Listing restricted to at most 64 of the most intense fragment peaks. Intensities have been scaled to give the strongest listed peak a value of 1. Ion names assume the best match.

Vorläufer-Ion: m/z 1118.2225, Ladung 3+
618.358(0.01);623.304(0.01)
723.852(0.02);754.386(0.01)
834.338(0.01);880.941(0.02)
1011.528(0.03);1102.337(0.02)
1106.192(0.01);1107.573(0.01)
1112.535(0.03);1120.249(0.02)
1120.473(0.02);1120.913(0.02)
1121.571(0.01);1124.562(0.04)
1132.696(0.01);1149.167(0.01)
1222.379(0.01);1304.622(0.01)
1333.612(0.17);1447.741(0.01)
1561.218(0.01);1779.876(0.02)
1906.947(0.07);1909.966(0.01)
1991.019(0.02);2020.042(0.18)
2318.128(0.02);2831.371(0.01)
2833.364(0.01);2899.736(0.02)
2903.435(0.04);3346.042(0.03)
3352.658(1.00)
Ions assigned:
mz,ion
1333.612,y13+
723.852,y14++
1906.947,b18+
2020.042,b19+
2903.435,b28+
2831.371,y28-H2O+
880.941,b17-H2O++
1112.535,prec-NH3+++
3352.658,prec+
Assignment: VKEFLVSGSNVEAAM(+15.99)SLQLPEADAEVTASESK [60%]
Neutral mass: 3351.646 Da

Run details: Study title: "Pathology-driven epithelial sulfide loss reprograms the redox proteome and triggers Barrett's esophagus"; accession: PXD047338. The sample derives from Homo sapiens. Sample details: material: esophageal biopsy. Cleaved with trypsin. Run on timsTOF Pro 2.